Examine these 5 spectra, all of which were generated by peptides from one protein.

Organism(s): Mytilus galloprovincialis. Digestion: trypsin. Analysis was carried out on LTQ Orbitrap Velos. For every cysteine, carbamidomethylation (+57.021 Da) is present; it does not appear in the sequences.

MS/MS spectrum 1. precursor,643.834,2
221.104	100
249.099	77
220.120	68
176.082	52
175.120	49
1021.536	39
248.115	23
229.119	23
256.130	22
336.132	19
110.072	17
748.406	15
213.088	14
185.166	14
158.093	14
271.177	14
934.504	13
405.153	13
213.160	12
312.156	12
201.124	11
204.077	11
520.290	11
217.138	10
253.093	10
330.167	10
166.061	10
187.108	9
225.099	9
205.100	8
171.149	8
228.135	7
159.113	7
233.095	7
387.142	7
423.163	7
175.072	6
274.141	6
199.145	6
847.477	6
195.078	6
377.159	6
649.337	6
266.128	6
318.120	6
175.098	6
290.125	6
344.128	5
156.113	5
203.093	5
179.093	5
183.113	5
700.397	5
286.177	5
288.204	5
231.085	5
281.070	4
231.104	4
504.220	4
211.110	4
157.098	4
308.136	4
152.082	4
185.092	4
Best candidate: QHSSVVETMLR 99%
Identified fragments: 110.072 imm H; 158.093 y1-NH3; 175.120 y1; 248.115 b2-H2O; 249.099 b2-NH3; 256.130 internal SSV-H2O; 266.128 b2; 271.177 y2-NH3; 274.141 internal SSV; 286.177 internal SVV; 288.204 y2; 312.156 internal VET-H2O; 330.167 internal VET; 336.132 b3-NH3; 423.163 b4-NH3; 520.290 y4; 649.337 y5; 748.406 y6; 847.477 y7; 934.504 y8; 1021.536 y9

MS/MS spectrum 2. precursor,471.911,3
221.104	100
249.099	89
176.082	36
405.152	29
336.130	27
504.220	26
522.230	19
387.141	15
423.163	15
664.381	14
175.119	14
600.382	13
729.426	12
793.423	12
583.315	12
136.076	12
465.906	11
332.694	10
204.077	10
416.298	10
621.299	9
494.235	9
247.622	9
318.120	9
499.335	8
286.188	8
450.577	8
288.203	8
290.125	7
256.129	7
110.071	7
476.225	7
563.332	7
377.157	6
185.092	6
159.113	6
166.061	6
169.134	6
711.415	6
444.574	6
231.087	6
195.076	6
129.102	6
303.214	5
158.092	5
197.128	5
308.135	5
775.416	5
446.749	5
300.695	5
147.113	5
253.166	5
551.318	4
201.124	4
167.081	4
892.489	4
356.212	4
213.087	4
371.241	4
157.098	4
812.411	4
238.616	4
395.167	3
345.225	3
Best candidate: [Gln->pyro-Glu]-QHSSVVETM[Oxidation]LRK 99%
Identified fragments: 110.071 imm H; 129.102 y1-H2O; 147.113 y1; 221.104 a2; 231.087 b2-H2O; 249.099 b2; 286.188 y2-NH3; 300.695 y5-CH4SO++; 303.214 y2; 308.135 a3; 318.120 b3-H2O; 332.694 y5++; 336.130 b3; 395.167 a4; 405.152 b4-H2O; 416.298 y3; 423.163 b4; 446.749 y7++; 450.577 prec-CH4SO+++; 465.906 prec-H2O+++; 494.235 a5; 499.335 y4-CH4SO; 504.220 b5-H2O; 522.230 b5; 551.318 y10-CH4SO++; 563.332 y4; 583.315 y10++; 600.382 y5-CH4SO; 621.299 b6; 664.381 y5; 729.426 y6-CH4SO; 775.416 y6-H2O; 793.423 y6; 892.489 y7

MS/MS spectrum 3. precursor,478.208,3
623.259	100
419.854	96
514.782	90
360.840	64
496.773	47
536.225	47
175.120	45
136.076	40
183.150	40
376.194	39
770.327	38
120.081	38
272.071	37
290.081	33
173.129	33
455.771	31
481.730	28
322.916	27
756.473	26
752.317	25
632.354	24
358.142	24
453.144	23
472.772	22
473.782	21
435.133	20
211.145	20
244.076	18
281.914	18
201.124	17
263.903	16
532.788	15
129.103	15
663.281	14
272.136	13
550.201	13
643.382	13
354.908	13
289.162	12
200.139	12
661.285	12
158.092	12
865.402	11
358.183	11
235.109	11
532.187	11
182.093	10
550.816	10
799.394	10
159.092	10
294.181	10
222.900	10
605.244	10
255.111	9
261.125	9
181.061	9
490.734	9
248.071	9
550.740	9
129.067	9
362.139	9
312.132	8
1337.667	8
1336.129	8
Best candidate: ECYPLFSCSNR 99%
Identified fragments: 120.081 imm F; 136.076 imm Y; 158.092 y1-NH3; 175.120 y1; 183.150 internal PL-CO; 211.145 internal PL; 235.109 internal FS; 248.071 internal SC; 261.125 internal YP; 272.071 b2-H2O; 272.136 y2-NH3; 289.162 y2; 290.081 b2; 312.132 y5++; 358.183 y3-H2O; 376.194 y3; 435.133 b3-H2O; 453.144 b3; 481.730 y8-H2O++; 490.734 y8++; 532.187 b4-H2O; 536.225 y4; 550.201 b4; 605.244 y5-H2O; 623.259 y5; 663.281 b5; 752.317 y6-H2O; 770.327 y6; 865.402 y7-H2O

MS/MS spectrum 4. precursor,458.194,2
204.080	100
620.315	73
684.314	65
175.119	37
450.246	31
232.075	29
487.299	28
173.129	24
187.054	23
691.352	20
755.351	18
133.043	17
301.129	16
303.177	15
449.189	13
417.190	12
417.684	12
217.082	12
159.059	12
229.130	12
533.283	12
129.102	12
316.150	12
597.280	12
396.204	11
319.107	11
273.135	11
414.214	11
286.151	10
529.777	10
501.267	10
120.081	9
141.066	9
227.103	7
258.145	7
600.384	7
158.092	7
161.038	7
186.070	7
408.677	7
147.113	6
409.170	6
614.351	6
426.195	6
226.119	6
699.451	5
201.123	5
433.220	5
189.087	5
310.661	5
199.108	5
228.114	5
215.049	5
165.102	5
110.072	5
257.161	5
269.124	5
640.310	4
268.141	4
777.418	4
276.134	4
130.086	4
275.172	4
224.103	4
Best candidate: CASM[Oxidation]FQR 99%
Identified fragments: 120.081 imm F; 133.043 a1; 158.092 y1-NH3; 175.119 y1; 204.080 a2; 232.075 b2; 276.134 internal FQ; 286.151 y2-NH3; 303.177 y2; 319.107 b3; 426.195 prec-CH4SO++; 433.220 y3-NH3; 449.189 prec-H2O++; 450.246 y3; 533.283 y4-CH4SO; 597.280 y4; 620.315 y5-CH4SO; 684.314 y5; 691.352 y6-CH4SO; 755.351 y6

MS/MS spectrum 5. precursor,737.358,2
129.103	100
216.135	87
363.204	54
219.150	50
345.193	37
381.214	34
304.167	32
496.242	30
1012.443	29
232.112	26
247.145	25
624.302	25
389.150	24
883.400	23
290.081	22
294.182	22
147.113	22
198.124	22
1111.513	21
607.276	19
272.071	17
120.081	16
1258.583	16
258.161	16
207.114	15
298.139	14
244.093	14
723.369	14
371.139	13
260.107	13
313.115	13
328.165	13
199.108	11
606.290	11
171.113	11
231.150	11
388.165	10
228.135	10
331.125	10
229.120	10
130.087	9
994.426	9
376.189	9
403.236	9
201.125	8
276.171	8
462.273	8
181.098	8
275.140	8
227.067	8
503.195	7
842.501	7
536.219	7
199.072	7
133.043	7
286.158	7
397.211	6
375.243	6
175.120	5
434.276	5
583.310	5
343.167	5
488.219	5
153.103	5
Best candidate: SKFVECVQDSFK 99%
Identified fragments: 120.081 imm F; 129.103 y1-H2O; 130.087 y1-NH3; 133.043 imm C(cam); 147.113 y1; 198.124 b2-H2O; 199.108 b2-NH3; 201.125 internal VE-CO; 216.135 b2; 219.150 internal FV-CO; 228.135 internal VQ; 229.120 internal VE; 232.112 internal CV-CO; 244.093 internal QD; 247.145 internal FV; 260.107 internal CV; 272.071 internal EC-H2O; 276.171 y2-H2O; 290.081 internal EC; 294.182 y2; 313.115 internal QDS-H2O; 331.125 internal QDS; 345.193 b3-H2O; 363.204 b3; 371.139 internal VEC-H2O; 375.243 internal KFV; 376.189 internal FVE; 381.214 y3; 388.165 internal CVQ; 389.150 internal VEC; 434.276 a4; 462.273 b4; 488.219 internal VECV; 496.242 y4; 503.195 internal CVQD; 536.219 internal FVEC; 606.290 y5-H2O; 607.276 y5-NH3; 624.302 y5; 723.369 y6; 883.400 y7; 994.426 y8-H2O; 1012.443 y8; 1111.513 y9; 1258.583 y10

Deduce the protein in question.
DUF19 domain-containing protein (MGAL_10B086064, A0A8B6DBC4).

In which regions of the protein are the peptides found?
ECYPLFSCSNR (44-54), SKFVECVQDSFK (134-145), CASMFQR (161-167), QHSSVVETMLR (172-182), QHSSVVETMLRK (172-183).

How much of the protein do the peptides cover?
The protein has 198 residues and they cover 42 of them (21%).